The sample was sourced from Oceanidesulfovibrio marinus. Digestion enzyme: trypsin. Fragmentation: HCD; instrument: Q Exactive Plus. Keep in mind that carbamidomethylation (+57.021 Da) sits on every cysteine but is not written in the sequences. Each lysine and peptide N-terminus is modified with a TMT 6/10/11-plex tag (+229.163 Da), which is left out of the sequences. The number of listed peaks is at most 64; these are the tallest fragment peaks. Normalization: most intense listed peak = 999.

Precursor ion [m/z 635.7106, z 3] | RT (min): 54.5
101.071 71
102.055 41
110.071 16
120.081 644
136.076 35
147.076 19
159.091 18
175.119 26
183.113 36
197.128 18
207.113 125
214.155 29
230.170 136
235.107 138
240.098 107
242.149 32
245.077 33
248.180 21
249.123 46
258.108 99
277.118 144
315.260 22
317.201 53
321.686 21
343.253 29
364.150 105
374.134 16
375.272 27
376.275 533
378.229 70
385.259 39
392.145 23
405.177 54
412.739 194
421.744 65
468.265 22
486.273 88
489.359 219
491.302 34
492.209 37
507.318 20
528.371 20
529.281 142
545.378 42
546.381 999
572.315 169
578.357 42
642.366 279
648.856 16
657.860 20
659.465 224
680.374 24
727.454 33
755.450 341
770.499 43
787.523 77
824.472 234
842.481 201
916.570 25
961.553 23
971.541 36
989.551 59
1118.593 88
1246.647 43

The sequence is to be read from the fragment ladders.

The precursor is at m/z 635.7106, its charge is 3+, and its neutral mass is 1904.110 Da.

Reading the y ions from the C-terminus, with water plus a proton (19.018) as the start:
y1 376.275: +357.257 = K(+229.16)
y2 489.359: +113.084 = L/I
y3 546.381: +57.022 = G
y4 659.465: +113.084 = L/I
y5 787.523: +128.058 = Q
y6 916.570: +129.047 = E
Step from the final y ion to the whole peptide (MH+): 988.55 = a gap (residues unknown)

b ions, from the N-terminus, starting at a proton (1.007):
b1 317.201: +316.194 = S with the terminal +229.16
b3 529.281: +212.080 = maybe D + P; order not shown
b4 642.366: +113.085 = L/I
b5 755.450: +113.084 = L/I
b6 842.481: +87.031 = S
b7 989.551: +147.070 = F
b8 1118.593: +129.042 = E
b9 1246.647: +128.054 = Q

Result: S{212.080}LLSFEQLGLK, incomplete where a mass is shown. Any L could be I.

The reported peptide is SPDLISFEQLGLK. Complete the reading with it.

212.080 = PD (calculated 212.080)
The peptide's calculated mass is 1904.102 Da.

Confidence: 0.99
Ion assignments: Imm-Q = 101.071, Imm-E = 102.055, Imm-F = 120.081, internal SF-CO = 207.113, internal QL-CO = 214.155, intact tag = 230.170, internal SF = 235.107, internal EQ-H2O = 240.098, internal QL = 242.149, internal FE-CO = 249.123, internal EQ = 258.108, internal FE = 277.118, b1 = 317.201, internal SFE = 364.150, y1 = 376.275, internal FEQ = 405.177, y2 = 489.359, internal SFEQ = 492.209, y3-H2O = 528.371, b3 = 529.281, y3 = 546.381, b4 = 642.366, y4 = 659.465, a5 = 727.454, b5 = 755.450, y5-NH3 = 770.499, y5 = 787.523, b6-H2O = 824.472, b6 = 842.481, y6 = 916.570, a7 = 961.553, b7-H2O = 971.541, b7 = 989.551, b8 = 1118.593, b9 = 1246.647